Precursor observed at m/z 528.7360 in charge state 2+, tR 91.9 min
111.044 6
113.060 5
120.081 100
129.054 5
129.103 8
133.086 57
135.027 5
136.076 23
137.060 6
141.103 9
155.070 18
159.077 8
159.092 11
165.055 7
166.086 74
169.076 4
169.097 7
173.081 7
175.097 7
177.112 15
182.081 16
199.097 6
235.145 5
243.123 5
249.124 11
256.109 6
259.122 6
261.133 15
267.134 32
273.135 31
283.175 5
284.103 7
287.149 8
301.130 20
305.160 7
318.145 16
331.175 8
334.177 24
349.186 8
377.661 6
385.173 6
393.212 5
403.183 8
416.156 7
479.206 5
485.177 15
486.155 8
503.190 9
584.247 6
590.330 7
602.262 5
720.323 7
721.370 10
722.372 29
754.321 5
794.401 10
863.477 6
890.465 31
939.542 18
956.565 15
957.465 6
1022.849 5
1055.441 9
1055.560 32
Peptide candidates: {"NWDSVTSTF": "99%"}
Mods: none; Elemental formula: C47H65N11O17; Theoretical neutral mass: 1055.4560 Da; Bonds covered: 6 of 8; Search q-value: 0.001; Source protein: Apolipoprotein A-I (APOA1, P02647); Position in protein: 73-81
Fragment assignments:
111.044 6 ?
113.060 5 ?
120.081 100 imm F
129.054 5 ?
129.103 8 ?
133.086 57 ?
135.027 5 ?
136.076 23 ?
137.060 6 ?
141.103 9 ?
155.070 18 ?
159.077 8 ?
159.092 11 imm W
165.055 7 ?
166.086 74 y1
169.076 4 ?
169.097 7 ?
173.081 7 ?
175.097 7 ?
177.112 15 ?
182.081 16 ?
199.097 6 ?
235.145 5 ?
243.123 5 ?
249.124 11 y2-18
256.109 6 ?
259.122 6 ?
261.133 15 ?
267.134 32 y2
273.135 31 a2
283.175 5 ?
284.103 7 b2-17
287.149 8 ?
301.130 20 b2
305.160 7 ?
318.145 16 ?
331.175 8 ?
334.177 24 ?
349.186 8 ?
377.661 6 ?
385.173 6 ?
393.212 5 ?
403.183 8 internal DSVT
416.156 7 b3
479.206 5 ?
485.177 15 b4-18
486.155 8 ?
503.190 9 b4
584.247 6 b5-18
590.330 7 ?
602.262 5 b5
720.323 7 ?
721.370 10 ?
722.372 29 ?
754.321 5 ?
794.401 10 ?
863.477 6 ?
890.465 31 ?
939.542 18 ?
956.565 15 ?
957.465 6 ?
1022.849 5 ?
1055.441 9 ?
1055.560 32 ?
Likely co-fragmented peptide: KYGIQMPAF (2+, m/z 527.77): 334.177 y3; 349.186 b3; 590.330 b5; 721.370 b6

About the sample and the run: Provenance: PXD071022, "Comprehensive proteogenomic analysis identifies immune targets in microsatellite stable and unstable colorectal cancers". The sample was taken from Homo sapiens. Sample details: material: primary tumor tissue (sigmoid colon); clinical group: colon adenocarcinoma; extract: HLA class I peptides (W6/32 immunoprecipitation). There was no protease digestion in this experiment. Spectra from Orbitrap Ascend.